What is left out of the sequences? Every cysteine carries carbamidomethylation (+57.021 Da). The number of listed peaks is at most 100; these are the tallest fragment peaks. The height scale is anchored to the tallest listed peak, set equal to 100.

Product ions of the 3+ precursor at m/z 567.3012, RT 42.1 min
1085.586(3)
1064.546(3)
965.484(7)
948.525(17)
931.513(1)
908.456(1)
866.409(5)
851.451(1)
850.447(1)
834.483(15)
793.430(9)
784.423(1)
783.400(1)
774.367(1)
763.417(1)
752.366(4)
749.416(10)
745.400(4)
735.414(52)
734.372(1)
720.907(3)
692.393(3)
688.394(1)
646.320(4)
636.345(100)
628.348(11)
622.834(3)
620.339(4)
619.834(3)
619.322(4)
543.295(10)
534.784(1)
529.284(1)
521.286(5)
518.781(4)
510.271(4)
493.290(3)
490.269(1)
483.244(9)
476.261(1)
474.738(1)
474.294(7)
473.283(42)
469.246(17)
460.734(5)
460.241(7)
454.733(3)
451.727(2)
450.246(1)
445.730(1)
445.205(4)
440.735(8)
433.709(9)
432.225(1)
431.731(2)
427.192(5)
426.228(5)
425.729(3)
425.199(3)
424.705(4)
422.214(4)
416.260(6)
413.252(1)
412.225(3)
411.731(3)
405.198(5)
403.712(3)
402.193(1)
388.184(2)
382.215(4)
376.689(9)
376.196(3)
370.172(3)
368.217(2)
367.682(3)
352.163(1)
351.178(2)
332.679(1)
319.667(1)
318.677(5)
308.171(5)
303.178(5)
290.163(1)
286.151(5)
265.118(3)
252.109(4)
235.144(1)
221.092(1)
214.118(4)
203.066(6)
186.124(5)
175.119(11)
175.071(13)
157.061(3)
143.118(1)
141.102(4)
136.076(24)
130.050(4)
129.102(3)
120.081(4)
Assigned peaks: immonium Y at 136.076; a2+ at 175.071; y1+ at 175.119; int NV-CO at 186.124; b2+ at 203.066; int NV at 214.118; int YG at 221.092; int HN at 252.109; y2-NH3+ at 286.151; y2+ at 303.178; int GLH at 308.171; y5++ at 318.677; int HNV at 351.178; b6-H2O++ at 367.682; b6++ at 376.689; int K(gg)GL at 413.252; y3+ at 416.260; int GLHN at 422.214; b7-H2O++ at 424.705; b7-NH3++ at 425.199; b3-H2O+ at 427.192; b7++ at 433.709; b3+ at 445.205; int HNVV at 450.246; y4+ at 473.283; b8++ at 483.244; y9-NH3++ at 534.784; y9++ at 543.295; y5-NH3+ at 619.322; y11-NH3++ at 619.834; y11-NH3++ isotope at 620.339; y11++ at 628.348; y5+ at 636.345; y6+ at 735.414; y12++ at 749.416; b6+ at 752.366; y13-NH3++ at 784.423; y7+ at 834.483; precursor++ at 850.447; b7+ at 866.409; y8+ at 948.525; b8+ at 965.484; b9+ at 1064.546; y9+ at 1085.586
Top hit: DSK(gg)GLHNVVYGIQR [near certain, 99%]
Mods: a diglycine remnant of ubiquitin on K3
Molecular formula: C73H118N24O23
Calculated monoisotopic mass: 1698.8802 Da
Mass error: +0.9 ppm
Bonds covered: 11 of 13
From protein: CCR4-NOT transcription complex subunit 1 (Cnot1, Q6ZQ08)
Protein positions: 370-383
Neutral mass: 1698.882 Da

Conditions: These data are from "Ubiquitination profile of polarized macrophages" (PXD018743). Organism(s): Mus musculus. Sample conditions: material: macrophages; treatment: interleukin-4; extract: K-ε-GG ubiquitin remnant peptide enrichment. The proteins had been digested by trypsin. The fragmentation method was HCD, and the measurements were made on Q Exactive.